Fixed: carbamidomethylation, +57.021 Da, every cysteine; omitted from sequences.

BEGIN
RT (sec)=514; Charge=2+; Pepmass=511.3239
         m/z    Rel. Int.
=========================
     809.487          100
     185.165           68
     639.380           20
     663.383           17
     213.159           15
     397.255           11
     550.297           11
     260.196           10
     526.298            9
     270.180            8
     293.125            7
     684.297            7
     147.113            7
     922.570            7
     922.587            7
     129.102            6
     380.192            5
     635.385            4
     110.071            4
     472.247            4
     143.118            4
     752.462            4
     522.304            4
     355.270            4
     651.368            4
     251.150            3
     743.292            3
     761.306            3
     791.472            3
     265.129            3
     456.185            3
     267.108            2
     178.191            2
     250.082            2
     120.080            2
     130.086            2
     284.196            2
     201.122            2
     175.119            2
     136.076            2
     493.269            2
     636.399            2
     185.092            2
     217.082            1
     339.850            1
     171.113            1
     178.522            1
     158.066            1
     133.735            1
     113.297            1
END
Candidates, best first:
1. VIGIIEHLK - almost certain, 99%
Modifications: none
Theoretical neutral mass: 1020.6332 Da
Error: +0.1 ppm
Explained intensity: 74%
Bonds covered: 8 of 8
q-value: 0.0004
Precursor neutral mass: 1020.633 Da
Peak annotations: 147.113 y1 | 260.196 y2 | 397.255 y3 | 526.298 y4 | 639.380 y5 | 752.462 y6 | 809.487 y7 | 922.570 y8 | 213.159 b2 | 270.180 b3 | 129.102 y1-H2O | 130.086 y1-NH3 | 791.472 y7-H2O | 185.165 a2 | 143.118 internal IG-CO | 171.113 internal IG | 251.150 internal HL | 267.108 internal EH | 284.196 internal IGI | 380.192 internal IEH | 110.071 H immonium

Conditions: Protein digestion was performed with trypsin. The spectra were recorded on Orbitrap Fusion Lumos.